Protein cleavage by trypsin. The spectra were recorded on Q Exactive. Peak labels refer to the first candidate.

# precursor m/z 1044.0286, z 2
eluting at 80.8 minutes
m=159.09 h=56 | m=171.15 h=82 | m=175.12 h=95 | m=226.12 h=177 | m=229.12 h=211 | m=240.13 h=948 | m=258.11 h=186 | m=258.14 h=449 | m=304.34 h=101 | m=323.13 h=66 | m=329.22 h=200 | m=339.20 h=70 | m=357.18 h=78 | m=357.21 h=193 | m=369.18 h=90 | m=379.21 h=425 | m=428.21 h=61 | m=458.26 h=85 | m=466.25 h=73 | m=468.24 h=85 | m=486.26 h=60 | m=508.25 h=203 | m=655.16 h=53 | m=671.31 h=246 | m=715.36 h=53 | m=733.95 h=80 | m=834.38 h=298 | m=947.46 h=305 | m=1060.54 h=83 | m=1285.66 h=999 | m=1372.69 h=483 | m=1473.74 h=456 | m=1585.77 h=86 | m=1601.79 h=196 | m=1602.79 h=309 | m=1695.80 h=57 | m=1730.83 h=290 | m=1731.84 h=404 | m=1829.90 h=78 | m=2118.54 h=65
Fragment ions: y10+ 1285.66, b3-H2O+ 240.13, y11+ 1372.69, y12+ 1473.74, b3+ 258.14, y3+ 379.21, y14+ isotope 1731.84, y13+ isotope 1602.79, y7+ 947.46, y6+ 834.38, y14+ 1730.83, y5+ 671.31, internal VE 229.12, y4+ 508.25, a4+ 329.22, y13+ 1601.79, b4+ 357.21, internal EQ 258.11, internal PQ 226.12, y1+ 175.12, b5-H2O+ 468.24, a5+ 458.26, y8+ 1060.54, y15+ 1829.90, internal VEQ 357.18, b4-H2O+ 339.20, b5+ 486.26, b7+ 715.36
Candidates:
- ASVVEQTSPQILYYEGFR (secure, 99%)
Modifications: none
Molecular formula: C95H143N23O30
Calculated mass: 2086.0371 Da
Share of listed intensity explained: 90%
Residues whose order the peaks leave open: A1-V3, P9-Q10, G16-F17